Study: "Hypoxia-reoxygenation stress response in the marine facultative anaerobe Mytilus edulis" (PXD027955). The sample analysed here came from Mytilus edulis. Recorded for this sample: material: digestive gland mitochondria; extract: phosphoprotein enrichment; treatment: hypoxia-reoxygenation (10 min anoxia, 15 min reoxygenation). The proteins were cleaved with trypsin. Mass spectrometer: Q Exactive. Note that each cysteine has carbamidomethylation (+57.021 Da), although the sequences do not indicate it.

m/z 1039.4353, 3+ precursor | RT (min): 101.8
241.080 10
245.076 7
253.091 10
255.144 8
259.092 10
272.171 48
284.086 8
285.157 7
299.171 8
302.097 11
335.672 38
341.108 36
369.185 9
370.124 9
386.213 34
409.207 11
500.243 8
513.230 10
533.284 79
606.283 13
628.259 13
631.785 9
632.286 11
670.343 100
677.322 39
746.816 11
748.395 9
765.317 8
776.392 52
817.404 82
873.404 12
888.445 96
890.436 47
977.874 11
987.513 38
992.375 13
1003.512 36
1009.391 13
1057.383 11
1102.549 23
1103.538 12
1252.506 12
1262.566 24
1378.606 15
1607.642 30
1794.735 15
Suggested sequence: KGSEGFAVNLCCGEDDDCDVAFHFNPR [99%]
Modifications: only the fixed ones; Formula: C130H190N38O46S3; Monoisotopic mass: 3115.2859 Da; Error: -0.6 ppm; Share of listed intensity explained: 80%; Bond coverage: 16 of 26; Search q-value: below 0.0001; Observed mass: 3115.284 Da; Order taken from the database: K1-F6, C11-E14, P26-R27
Assignments: 245.08 [int(ED)] | 255.14 [b3-H2O] | 272.17 [y2] | 284.09 [int(GED-H2O)] | 302.10 [int(GED)] | 335.67 [y5 2+] | 369.19 [y3-NH3] | 386.21 [y3] | 409.21 [y6 2+] | 533.28 [y4] | 606.28 [b6] | 631.79 [y10 2+] | 632.29 [y10 2+ iso1] | 670.34 [y5] | 677.32 [b7] | 746.82 [y12 2+] | 748.40 [a8] | 776.39 [b8] | 817.40 [y6] | 873.40 [b9-NH3] | 888.45 [y7] | 890.44 [b9] | 987.51 [y8] | 1003.51 [b10] | 1057.38 [y17 2+] | 1102.55 [y9] | 1262.57 [y10] | 1607.64 [y13]